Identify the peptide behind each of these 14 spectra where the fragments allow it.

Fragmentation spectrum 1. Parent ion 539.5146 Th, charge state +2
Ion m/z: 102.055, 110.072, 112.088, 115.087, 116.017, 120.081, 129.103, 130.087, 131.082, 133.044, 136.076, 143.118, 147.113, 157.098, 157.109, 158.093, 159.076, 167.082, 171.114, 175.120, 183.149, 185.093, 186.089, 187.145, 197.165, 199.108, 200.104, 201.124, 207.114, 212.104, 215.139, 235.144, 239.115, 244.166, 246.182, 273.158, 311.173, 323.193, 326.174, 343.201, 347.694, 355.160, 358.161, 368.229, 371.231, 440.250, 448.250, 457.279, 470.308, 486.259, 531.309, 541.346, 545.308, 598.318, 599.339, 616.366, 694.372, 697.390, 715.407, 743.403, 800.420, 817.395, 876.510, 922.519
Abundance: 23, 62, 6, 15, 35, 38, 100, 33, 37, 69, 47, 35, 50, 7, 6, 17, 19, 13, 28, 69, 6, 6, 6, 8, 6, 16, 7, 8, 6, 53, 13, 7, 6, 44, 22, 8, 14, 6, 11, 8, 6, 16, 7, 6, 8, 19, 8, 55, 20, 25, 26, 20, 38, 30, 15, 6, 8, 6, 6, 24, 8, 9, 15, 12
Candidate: no confident match

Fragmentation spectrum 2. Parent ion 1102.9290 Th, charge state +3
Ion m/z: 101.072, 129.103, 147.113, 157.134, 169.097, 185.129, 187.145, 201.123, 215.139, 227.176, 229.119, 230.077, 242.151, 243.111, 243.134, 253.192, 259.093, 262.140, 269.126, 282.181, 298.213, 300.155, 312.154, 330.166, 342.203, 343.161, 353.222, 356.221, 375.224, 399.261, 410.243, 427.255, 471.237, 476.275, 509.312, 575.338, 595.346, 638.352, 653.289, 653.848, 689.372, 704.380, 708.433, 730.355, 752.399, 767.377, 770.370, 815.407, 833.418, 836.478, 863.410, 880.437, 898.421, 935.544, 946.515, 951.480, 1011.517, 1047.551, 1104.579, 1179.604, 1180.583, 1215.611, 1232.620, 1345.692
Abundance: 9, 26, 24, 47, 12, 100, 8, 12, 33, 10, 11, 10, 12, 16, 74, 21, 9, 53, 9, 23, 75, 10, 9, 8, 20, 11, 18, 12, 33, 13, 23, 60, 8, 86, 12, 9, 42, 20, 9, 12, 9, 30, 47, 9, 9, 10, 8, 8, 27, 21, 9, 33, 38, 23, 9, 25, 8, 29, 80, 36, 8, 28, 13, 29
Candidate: none found

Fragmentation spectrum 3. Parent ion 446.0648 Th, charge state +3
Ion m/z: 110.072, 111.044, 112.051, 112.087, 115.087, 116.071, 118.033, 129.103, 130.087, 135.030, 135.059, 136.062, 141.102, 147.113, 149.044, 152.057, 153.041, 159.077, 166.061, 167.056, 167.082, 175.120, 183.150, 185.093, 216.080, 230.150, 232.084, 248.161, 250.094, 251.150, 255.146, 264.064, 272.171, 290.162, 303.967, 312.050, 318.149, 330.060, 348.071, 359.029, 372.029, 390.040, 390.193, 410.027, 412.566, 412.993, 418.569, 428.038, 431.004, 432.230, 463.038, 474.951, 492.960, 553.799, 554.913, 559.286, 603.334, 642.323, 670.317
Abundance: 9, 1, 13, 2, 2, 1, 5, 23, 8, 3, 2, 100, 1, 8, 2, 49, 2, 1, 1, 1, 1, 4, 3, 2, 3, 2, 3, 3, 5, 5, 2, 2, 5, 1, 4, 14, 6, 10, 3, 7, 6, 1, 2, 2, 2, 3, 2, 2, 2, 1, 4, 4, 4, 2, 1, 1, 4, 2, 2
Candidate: unidentified

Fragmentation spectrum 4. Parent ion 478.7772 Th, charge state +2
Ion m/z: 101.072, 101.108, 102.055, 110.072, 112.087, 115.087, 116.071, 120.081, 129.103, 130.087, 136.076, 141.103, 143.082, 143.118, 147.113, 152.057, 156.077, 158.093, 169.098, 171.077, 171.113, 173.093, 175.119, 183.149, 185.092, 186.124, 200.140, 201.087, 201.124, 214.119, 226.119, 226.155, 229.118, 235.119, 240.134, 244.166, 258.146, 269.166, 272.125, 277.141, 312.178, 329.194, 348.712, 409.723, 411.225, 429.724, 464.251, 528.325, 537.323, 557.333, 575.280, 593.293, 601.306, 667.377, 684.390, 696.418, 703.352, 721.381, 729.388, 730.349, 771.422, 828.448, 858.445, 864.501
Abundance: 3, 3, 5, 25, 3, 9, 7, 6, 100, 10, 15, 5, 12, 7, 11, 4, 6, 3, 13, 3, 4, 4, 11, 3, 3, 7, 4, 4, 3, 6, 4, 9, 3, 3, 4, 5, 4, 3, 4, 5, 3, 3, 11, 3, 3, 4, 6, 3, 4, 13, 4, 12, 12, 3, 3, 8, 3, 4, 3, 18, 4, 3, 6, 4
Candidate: KVETLNPR, 0.45
Assigned peaks: 175.119 y1 | 102.055 immonium E | 729.388 y6 | 112.087 immonium R-NH3 | 828.448 y7 | 101.108 a1 | 158.093 y1-NH3 | 667.377 b6-H2O

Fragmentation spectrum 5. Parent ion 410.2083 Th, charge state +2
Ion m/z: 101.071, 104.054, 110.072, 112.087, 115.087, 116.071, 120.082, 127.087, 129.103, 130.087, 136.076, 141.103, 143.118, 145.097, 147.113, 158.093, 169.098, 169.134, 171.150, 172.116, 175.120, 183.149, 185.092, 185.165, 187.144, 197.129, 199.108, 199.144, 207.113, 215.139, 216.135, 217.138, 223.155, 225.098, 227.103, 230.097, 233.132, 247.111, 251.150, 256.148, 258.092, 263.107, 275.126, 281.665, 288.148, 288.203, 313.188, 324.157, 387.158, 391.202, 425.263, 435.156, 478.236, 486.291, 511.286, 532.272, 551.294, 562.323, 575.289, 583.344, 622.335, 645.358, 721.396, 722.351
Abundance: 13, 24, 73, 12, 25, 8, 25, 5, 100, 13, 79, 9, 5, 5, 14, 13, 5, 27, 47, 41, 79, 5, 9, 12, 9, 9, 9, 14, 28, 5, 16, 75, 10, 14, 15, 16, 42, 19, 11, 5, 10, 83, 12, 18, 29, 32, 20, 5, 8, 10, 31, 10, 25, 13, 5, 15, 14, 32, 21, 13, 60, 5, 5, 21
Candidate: no reliable match

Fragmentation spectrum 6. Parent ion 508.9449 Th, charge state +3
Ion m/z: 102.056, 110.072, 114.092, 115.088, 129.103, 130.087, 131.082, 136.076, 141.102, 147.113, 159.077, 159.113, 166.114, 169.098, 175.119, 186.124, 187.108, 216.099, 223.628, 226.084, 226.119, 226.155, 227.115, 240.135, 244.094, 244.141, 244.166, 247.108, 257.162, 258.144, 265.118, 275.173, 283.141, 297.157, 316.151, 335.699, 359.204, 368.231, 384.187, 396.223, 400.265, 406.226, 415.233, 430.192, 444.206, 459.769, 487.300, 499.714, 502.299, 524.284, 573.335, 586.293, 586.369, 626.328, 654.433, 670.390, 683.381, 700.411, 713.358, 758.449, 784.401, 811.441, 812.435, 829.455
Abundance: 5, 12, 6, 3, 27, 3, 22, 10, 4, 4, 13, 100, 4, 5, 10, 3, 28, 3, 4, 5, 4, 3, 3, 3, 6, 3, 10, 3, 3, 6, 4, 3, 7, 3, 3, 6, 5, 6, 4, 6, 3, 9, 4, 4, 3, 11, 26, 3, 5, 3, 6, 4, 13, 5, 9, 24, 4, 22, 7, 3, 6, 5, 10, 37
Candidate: SAGGKPTNAAPAGGIQK, 0.99
Assigned peaks: 129.103 y1-H2O | 670.390 y7 | 131.082 a2 | 159.077 b2 | 713.358 b8 | 573.335 y6 | 258.144 y2-NH3 | 784.401 b9 | 335.699 y7++ | 502.299 y5 | 147.113 y1 | 384.187 b5-NH3 | 257.162 y2-H2O | 275.173 y2 | 130.087 y1-NH3 | 216.099 b3

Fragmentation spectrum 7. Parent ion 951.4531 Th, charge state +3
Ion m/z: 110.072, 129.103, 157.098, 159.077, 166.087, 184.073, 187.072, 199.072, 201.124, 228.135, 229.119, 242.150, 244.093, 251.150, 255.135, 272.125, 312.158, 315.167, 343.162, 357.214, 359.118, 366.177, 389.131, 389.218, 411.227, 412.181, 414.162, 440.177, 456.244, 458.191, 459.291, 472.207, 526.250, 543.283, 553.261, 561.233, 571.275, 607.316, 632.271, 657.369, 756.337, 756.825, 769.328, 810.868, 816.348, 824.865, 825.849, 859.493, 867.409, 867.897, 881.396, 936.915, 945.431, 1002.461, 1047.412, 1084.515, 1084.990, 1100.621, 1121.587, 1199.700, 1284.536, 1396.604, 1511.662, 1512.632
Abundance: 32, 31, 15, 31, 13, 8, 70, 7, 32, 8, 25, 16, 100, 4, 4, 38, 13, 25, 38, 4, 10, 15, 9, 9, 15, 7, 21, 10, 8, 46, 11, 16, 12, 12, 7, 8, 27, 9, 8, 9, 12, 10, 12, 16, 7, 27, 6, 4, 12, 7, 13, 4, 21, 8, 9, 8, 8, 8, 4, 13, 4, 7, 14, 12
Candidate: none found

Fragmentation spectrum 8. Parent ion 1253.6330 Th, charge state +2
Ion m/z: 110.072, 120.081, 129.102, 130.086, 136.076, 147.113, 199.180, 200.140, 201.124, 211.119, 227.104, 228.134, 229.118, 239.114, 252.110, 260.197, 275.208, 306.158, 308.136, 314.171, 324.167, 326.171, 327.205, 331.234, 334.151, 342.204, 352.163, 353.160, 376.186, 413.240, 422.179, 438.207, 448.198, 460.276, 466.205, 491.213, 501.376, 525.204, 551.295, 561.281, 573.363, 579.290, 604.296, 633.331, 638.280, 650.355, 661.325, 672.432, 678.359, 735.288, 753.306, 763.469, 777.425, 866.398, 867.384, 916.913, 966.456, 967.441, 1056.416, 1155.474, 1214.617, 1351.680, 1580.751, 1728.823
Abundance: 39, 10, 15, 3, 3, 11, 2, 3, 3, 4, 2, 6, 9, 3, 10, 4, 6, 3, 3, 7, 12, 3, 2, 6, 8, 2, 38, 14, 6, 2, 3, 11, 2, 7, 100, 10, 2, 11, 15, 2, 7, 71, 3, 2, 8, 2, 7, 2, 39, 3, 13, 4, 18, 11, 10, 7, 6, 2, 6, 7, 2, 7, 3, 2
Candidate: no reliable match

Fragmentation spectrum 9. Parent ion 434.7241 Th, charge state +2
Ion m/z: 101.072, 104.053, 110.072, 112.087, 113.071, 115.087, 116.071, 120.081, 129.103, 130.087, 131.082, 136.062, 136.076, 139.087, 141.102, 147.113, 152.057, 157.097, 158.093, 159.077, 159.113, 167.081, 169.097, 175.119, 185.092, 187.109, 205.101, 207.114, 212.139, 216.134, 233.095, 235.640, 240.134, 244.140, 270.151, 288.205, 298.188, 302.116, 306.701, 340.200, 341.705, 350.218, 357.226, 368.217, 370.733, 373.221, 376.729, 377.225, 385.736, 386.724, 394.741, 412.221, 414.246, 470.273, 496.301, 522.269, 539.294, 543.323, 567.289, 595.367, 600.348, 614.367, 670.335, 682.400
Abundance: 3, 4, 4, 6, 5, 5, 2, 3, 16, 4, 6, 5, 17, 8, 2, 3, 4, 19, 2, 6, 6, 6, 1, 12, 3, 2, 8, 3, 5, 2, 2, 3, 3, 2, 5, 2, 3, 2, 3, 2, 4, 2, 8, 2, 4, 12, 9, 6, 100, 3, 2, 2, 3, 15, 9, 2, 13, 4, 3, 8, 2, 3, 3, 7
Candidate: SIRGS[+79.9663]IR, 0.45
Assigned peaks: 385.736 parent-H3PO4++ | 175.119 y1 | 357.226 b3 | 112.087 immonium R-NH3 | 414.246 b4 | 158.093 y1-NH3 | 288.205 y2 | 340.200 b3-NH3

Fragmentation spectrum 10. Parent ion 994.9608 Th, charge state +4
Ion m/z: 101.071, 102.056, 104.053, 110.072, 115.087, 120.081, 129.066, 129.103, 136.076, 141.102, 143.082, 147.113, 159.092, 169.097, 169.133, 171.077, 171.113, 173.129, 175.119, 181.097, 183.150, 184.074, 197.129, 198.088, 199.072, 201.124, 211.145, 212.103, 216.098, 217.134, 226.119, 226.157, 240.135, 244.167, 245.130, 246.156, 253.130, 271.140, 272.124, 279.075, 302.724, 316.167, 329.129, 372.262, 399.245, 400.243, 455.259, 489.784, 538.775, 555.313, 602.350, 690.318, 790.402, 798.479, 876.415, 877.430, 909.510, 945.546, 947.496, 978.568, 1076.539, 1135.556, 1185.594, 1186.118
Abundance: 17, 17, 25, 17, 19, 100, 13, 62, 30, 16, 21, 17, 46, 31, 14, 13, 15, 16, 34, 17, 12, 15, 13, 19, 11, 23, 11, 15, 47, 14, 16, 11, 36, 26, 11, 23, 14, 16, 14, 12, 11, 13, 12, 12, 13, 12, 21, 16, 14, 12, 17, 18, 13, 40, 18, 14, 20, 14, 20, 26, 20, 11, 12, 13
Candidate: GASMFGSGFGLSLSEPAAAETKDEAMESAAPT[+79.9663]PVTEKPK, 0.60
Assigned peaks: 120.081 immonium F | 129.103 y1-H2O | 216.098 b3 | 798.479 y7 | 240.135 internal-PAA | 244.167 y2 | 978.568 y9-H3PO4 | 104.053 immonium M | 1076.539 y9 | 198.088 b3-H2O | 147.113 y1 | 602.350 y5 | 101.071 a2 | 102.056 immonium E | 489.784 y9-H3PO4++ | 538.775 y9++ | 272.124 internal-AAE | 129.066 b2 | 329.129 b4-H2O | 555.313 internal-PVTEK | 372.262 y3 | 226.157 y2-H2O

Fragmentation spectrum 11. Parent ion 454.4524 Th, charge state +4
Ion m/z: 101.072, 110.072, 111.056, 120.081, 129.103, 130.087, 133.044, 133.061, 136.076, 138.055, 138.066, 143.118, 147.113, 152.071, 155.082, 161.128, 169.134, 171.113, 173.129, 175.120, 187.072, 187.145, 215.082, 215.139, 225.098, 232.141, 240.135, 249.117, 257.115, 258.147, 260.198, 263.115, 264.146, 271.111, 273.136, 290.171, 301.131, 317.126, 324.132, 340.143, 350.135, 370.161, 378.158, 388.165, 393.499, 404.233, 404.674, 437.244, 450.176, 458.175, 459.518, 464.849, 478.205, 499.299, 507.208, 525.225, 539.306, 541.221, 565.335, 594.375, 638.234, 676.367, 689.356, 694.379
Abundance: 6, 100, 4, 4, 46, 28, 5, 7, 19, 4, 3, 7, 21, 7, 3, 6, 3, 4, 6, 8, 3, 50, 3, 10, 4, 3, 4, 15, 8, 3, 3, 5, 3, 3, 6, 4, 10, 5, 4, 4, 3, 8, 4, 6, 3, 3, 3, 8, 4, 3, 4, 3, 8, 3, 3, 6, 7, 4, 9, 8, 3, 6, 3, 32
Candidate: no reliable match

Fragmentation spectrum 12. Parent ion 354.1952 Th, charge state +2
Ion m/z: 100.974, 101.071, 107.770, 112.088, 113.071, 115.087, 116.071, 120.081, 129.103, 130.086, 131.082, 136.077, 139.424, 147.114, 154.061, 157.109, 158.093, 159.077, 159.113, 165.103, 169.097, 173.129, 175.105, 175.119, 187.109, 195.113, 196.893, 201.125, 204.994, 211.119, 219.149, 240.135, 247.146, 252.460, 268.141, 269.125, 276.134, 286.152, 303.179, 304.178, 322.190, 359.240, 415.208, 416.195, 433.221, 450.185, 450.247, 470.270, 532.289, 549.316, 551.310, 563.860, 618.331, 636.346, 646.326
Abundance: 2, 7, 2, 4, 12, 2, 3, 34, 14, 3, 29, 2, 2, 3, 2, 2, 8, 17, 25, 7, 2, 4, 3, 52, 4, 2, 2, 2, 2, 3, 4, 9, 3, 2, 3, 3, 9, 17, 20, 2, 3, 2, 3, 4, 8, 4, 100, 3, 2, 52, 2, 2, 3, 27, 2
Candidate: ASGAVFR, 0.30
Assigned peaks: 549.316 y5 | 175.119 y1 | 120.081 immonium F | 131.082 a2 | 636.346 y6 | 159.077 b2 | 158.093 y1-NH3 | 219.149 internal-VF-CO | 112.088 immonium R-NH3 | 269.125 b4-H2O | 618.331 y6-H2O | 247.146 internal-VF | 322.190 y2 | 157.109 y1-H2O | 532.289 y5-NH3 | 304.178 y2-H2O

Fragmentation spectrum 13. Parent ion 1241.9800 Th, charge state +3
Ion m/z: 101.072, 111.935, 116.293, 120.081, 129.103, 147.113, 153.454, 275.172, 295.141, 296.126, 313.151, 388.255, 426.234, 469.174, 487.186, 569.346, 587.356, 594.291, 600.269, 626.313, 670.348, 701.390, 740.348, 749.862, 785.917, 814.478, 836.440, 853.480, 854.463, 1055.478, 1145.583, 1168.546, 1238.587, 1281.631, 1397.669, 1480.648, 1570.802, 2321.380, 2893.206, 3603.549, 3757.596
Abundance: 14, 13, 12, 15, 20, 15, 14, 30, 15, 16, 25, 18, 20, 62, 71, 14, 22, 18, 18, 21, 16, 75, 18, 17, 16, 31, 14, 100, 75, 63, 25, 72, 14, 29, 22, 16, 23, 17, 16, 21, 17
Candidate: no peptide assigned

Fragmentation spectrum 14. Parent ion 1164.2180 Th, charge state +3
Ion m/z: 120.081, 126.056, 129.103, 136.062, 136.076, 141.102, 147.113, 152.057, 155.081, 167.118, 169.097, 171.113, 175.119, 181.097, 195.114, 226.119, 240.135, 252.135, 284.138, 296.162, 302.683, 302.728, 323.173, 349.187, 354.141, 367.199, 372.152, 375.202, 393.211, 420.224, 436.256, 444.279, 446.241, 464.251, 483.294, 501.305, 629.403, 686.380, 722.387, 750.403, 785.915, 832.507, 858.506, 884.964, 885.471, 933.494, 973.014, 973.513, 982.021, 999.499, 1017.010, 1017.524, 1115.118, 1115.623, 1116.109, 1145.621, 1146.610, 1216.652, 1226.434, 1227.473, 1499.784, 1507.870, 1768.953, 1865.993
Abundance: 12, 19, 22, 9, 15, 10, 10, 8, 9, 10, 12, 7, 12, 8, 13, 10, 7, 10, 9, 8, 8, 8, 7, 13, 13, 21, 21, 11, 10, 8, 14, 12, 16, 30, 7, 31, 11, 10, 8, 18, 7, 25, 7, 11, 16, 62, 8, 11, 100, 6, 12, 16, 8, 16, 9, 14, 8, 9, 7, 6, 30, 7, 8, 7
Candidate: no peptide assigned

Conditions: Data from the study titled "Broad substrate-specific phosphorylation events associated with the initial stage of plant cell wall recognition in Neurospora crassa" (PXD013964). Species of origin: Neurospora crassa. The digesting enzyme was trypsin. Note that the instrument was Q Exactive.